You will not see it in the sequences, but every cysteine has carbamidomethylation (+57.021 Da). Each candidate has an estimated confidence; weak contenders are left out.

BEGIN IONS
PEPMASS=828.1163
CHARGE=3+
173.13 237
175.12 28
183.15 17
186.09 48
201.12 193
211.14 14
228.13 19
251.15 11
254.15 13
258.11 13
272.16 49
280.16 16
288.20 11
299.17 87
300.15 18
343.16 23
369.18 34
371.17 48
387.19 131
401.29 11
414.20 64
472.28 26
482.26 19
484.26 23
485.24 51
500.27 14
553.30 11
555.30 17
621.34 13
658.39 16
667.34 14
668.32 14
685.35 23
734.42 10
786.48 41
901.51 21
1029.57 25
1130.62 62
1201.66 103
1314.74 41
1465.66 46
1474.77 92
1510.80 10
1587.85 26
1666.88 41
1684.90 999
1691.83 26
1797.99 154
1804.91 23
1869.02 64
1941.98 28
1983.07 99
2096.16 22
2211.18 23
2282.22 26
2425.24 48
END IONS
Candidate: SLADINAIPLCIATQDKQEIIR
Estimated probability: 99%
PTMs: only the fixed ones
Molecular formula: C107H184N30O35S
Monoisotopic mass: 2481.3261 Da
Cleavages seen: 19 of 21
Protein's organism: Nitrososphaera viennensis
Precursor neutral mass: 2481.327 Da
Residues the ladder does not order: S1-L2, Q18-E19
Annotation: y14 = 1684.90, a2 = 173.13, b2 = 201.12, y15 = 1797.99, b4 = 387.19, y10 = 1201.66, y17 = 1983.07, y12 = 1474.77, internal-INA = 299.17, y16 = 1869.02, internal-ADIN = 414.20, y9 = 1130.62, b3 = 272.16, internal-PLC = 371.17, internal-NA = 186.09, y11 = 1314.74, y6 = 786.48, y14-H2O = 1666.88, b4-H2O = 369.18, y1 = 175.12, a5 = 472.28, y13 = 1587.85, y20 = 2282.22, y8 = 1029.57, y19 = 2211.18, internal-DIN = 343.16, b7 = 685.35, internal-IPLC = 484.26, y18 = 2096.16, y7 = 901.51, b5-H2O = 482.26, internal-IN = 228.13, internal-IP-CO = 183.15, y5 = 658.39, b7-NH3 = 668.32, internal-IP = 211.14, b7-H2O = 667.34, b5 = 500.27, b3-H2O = 254.15, internal-QE = 258.11, y3 = 401.29, y2 = 288.20

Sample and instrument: In terms of species, the sample is from Nitrososphaera viennensis EN76. Recorded for this sample: strain: EN76; material: cells; treatment: copper limitation (TETA chelator); time: 13 days; extract: TRIzol protein extract. Cleaved with trypsin. Mass spectrometer: Q Exactive Plus. Multiply charged fragments may be listed at their singly charged m/z, since the data were charge-deconvoluted.